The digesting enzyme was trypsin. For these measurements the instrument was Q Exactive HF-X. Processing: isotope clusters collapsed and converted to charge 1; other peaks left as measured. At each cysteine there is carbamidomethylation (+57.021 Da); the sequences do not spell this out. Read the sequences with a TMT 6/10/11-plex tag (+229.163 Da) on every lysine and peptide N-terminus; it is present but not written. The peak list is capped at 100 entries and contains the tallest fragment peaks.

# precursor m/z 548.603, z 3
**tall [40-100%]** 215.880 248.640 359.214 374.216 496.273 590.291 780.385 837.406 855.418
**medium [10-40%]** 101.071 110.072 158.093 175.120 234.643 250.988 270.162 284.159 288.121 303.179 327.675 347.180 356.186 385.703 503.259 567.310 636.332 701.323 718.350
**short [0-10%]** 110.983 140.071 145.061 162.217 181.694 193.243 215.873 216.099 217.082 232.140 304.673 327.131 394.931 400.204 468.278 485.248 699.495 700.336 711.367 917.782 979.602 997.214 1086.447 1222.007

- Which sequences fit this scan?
  EHASGSGAQSEAAGR
Conf.: confident

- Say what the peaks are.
  101.071 is Imm-Q | 110.072 is Imm-H | 145.061 is internal SG | 158.093 is y1-NH3 | 175.120 is y1 | 216.099 is internal QS | 217.082 is internal SE | 232.140 is y2 | 248.640 is b2^2 | 284.159 is b3^2 | 288.121 is internal SEA | 303.179 is y3 | 327.675 is b4^2 | 347.180 is b5-H2O^2 | 356.186 is b5^2 | 359.214 is b1 | 374.216 is y4 | 468.278 is a2 | 485.248 is y5-H2O | 496.273 is b2 | 503.259 is y5 | 567.310 is b3 | 590.291 is y6 | 636.332 is b4-H2O | 700.336 is y7-H2O | 701.323 is y7-NH3 | 711.367 is b5 | 718.350 is y7 | 780.385 is b6-H2O | 837.406 is b7-H2O | 855.418 is b7